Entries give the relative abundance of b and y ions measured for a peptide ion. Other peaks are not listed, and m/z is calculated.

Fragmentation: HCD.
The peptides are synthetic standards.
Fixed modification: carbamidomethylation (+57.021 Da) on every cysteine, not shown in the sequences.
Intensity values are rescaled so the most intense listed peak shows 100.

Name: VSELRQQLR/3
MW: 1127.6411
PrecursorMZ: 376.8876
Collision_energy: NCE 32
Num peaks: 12
175.119 22 y1
187.108 3 b2
272.664 1 y4²⁺
288.203 4 y2
350.714 2 y5²⁺
407.256 45 y6²⁺
416.262 4 y3
471.778 16 y7²⁺
477.772 1 b8²⁺
515.294 100 y8²⁺
544.320 11 y4
700.421 1 y5

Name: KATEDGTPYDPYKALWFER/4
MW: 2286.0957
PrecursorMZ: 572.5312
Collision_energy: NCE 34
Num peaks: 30
175.119 38 y1
200.139 11 b2
226.119 4 y3²⁺
273.132 2 b5²⁺
301.187 7 b3
301.643 2 b6²⁺
304.162 13 y2
319.158 2 y4²⁺
352.167 5 b7²⁺
403.885 10 y9³⁺
430.230 14 b4
451.230 36 y3
475.266 20 y7²⁺
528.933 24 y12³⁺
545.257 18 b5
556.798 12 y8²⁺
602.278 40 b6
605.324 100 y9²⁺
637.309 57 y4
662.838 39 y10²⁺
703.326 52 b7
744.370 26 y11²⁺
750.393 40 y5
792.896 58 y12²⁺
821.430 67 y6
949.525 29 y7
1078.469 2 b10
1112.589 9 y8
1209.641 22 y9
1324.668 4 y10

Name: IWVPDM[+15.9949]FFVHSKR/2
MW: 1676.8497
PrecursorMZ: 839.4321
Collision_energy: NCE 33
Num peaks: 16
175.119 12 y1
300.171 100 b2
303.214 4 y2
390.246 8 y3
399.239 7 b3
527.305 12 y4
534.276 9 y8²⁺
591.790 5 y9²⁺
626.373 11 y5
640.316 63 y10²⁺
689.850 20 y11²⁺
773.442 9 y6
920.510 8 y7
1067.546 6 y8
1279.625 44 y10
1378.694 7 y11

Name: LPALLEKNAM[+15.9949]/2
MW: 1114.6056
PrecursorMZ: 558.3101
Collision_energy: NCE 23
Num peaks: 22
166.053 18 y1
211.144 14 b2
237.090 5 y2
282.181 21 b3
351.133 2 y3
361.181 1 y6²⁺
395.265 21 b4
417.723 1 y7²⁺
453.242 3 y8²⁺
475.787 2 b9²⁺
479.228 9 y4
501.768 100 y9²⁺
508.349 14 b5
608.271 29 y5
637.392 6 b6
721.355 37 y6
765.487 2 b7
834.439 16 y7
879.530 3 b8
905.476 26 y8
950.567 13 b9
1002.529 5 y9

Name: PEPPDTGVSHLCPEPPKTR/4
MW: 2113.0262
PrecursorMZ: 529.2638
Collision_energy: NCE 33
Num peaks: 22
175.119 17 y1
227.103 76 b2
251.161 7 y4²⁺
299.687 76 y5²⁺
404.262 6 y3
412.735 17 y7²⁺
492.750 16 y8²⁺
501.314 48 y4
597.633 31 y16³⁺
598.367 88 y5
617.822 12 y10²⁺
629.984 100 y17³⁺
645.793 54 b12²⁺
661.338 17 y11²⁺
694.304 7 b7
739.383 17 y13²⁺
789.906 15 y14²⁺
824.462 57 y7
880.405 9 b9
895.946 23 y16²⁺
984.493 23 y8
1097.577 9 y9

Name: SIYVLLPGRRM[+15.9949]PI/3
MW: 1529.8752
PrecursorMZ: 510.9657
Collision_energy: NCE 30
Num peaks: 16
132.102 1 y1
201.123 16 b2
229.155 1 y2
364.187 5 b3
421.737 3 y7²⁺
463.255 1 b4
478.279 7 y8²⁺
532.291 1 y4
534.821 35 y9²⁺
576.339 1 b5
578.353 1 b10²⁺
584.355 28 y10²⁺
665.887 100 y11²⁺
722.429 1 y12²⁺
842.466 1 y7
843.497 1 b8

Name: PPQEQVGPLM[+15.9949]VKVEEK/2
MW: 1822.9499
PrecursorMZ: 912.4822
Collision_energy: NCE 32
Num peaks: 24
147.113 21 y1
276.155 42 y2
323.171 30 b3
405.198 45 y3
452.214 60 b4
504.266 81 y4
580.273 79 b5
632.361 55 y5
679.341 100 b6
710.387 59 b13²⁺
731.430 29 y6
736.362 52 b7
774.908 72 b14²⁺
839.429 25 b15²⁺
863.956 49 y15²⁺
878.465 10 y7
946.499 62 b9
1088.602 14 y9
1093.535 42 b10
1145.623 63 y10
1192.603 48 b11
1244.692 12 y11
1320.698 12 b12
1419.766 8 b13

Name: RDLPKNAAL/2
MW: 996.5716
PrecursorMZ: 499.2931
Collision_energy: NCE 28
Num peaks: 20
132.102 9 y1
203.139 17 y2
241.640 1 b4²⁺
272.135 20 b2
274.176 4 y3
305.687 11 b5²⁺
362.709 24 b6²⁺
385.219 100 b3
388.219 3 y4
398.227 97 b7²⁺
433.746 90 b8²⁺
482.272 48 b4
516.314 3 y5
610.367 67 b5
613.367 12 y6
724.410 23 b6
726.451 5 y7
795.447 15 b7
841.478 1 y8
866.484 3 b8

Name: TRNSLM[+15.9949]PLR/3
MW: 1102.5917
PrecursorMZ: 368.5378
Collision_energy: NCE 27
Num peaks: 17
175.119 18 y1
193.132 6 y3²⁺
230.119 6 b4²⁺
258.156 2 b2
266.649 3 y4²⁺
286.661 5 b5²⁺
288.203 4 y2
323.191 1 y5²⁺
360.179 1 b6²⁺
372.199 5 b3
385.256 100 y3
459.231 47 b4
501.779 1 y8²⁺
532.291 28 y4
572.315 45 b5
645.375 1 y5
719.350 2 b6

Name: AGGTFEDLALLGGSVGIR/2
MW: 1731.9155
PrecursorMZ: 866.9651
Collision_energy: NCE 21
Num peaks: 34
129.066 1 b2
175.119 7 y1
186.087 1 b3
287.135 4 b4
288.203 3 y2
345.224 15 y3
434.203 4 b5
444.293 6 y4
531.325 7 y5
563.246 6 b6
588.346 23 y6
645.368 100 y7
678.273 8 b7
723.901 3 y14²⁺
758.452 49 y8
774.425 1 y15²⁺
791.357 14 b8
802.936 1 y16²⁺
831.446 1 y17²⁺
862.394 21 b9
871.536 40 y9
942.573 31 y10
975.478 24 b10
1055.657 8 y11
1088.562 27 b11
1145.584 8 b12
1170.684 12 y12
1202.605 3 b13
1289.637 2 b14
1299.727 9 y13
1388.706 1 b15
1445.727 1 b16
1446.795 4 y14
1558.811 2 b17